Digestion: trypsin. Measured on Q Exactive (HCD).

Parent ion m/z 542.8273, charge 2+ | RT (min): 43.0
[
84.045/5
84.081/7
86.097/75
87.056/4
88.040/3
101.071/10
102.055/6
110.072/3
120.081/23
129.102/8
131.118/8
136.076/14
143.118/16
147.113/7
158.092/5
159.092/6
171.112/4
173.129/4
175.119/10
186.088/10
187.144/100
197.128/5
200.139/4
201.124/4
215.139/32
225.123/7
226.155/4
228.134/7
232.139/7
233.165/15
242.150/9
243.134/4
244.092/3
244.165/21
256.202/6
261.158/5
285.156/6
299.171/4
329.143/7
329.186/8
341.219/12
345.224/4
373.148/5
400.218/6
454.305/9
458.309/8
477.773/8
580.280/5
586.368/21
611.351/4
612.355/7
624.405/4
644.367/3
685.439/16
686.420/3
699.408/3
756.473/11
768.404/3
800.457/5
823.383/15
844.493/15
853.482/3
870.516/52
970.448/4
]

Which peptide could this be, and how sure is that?
TINAVQLLGR
Estimated probability: 99%

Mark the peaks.
a2	187.144
imm. L/I	86.097
y8	870.516
b2	215.139
y5	586.368
y6	685.439
AV-CO internal	143.118
VQL internal	341.219
y7	756.473
NA internal	186.088
y1	175.119
imm. Q	101.071
QL internal	242.150
VQLL internal	454.305
b3	329.186
y4	458.309
y2	232.139
IN internal	228.134
b4	400.218
NAV internal	285.156
y1-NH3	158.092
imm. Q-NH3	84.045
b2-H2O	197.128
y3	345.224
IN-CO internal	200.139
INA internal	299.171
imm. N	87.056
AV internal	171.112
y8-NH3	853.482